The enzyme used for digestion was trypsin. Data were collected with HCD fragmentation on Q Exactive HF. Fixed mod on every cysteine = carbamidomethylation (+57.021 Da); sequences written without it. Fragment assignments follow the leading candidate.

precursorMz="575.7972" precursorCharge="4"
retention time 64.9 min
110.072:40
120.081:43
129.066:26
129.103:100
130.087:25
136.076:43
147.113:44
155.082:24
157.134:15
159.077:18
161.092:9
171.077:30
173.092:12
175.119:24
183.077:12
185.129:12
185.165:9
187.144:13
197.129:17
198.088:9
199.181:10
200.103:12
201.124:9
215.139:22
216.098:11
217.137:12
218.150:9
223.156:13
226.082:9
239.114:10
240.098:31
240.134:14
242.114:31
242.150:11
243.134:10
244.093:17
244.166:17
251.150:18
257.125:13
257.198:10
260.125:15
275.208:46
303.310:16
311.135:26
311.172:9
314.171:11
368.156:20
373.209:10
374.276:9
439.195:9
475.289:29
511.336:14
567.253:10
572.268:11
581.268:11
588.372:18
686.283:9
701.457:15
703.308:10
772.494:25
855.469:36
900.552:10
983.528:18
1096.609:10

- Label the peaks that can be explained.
  - 147.113: y1 +K
- 275.208: y2 +K
- 374.276: y3 +V
- 511.336: y4 +H
- 855.469: y7 +SEQ
- 983.528: y8 +Q
- 1096.609: y9 +L
- 215.139: b2 +LT
- 572.268: b5 +NEN
- 703.308: b6 +M
- 129.103: y1-H2O
- 130.087: y1-NH3
- 257.198: y2-H2O
- 197.129: b2-H2O
- 311.172: b3-H2O
- 686.283: b6-NH3
- 187.144: a2
- 242.114: int TSA-H2O
- 260.125: int TSA
- 373.209: int ITSA
- 110.072: immonium H

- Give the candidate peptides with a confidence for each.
  1. LTNENMEITSALQSEQHVKK [very strong]
Probable second peptide in the scan: EAQQQQLQALIAEKK [z=3] - y4 475.289, y5 588.372, y6 701.457, y7 772.494, y8 900.552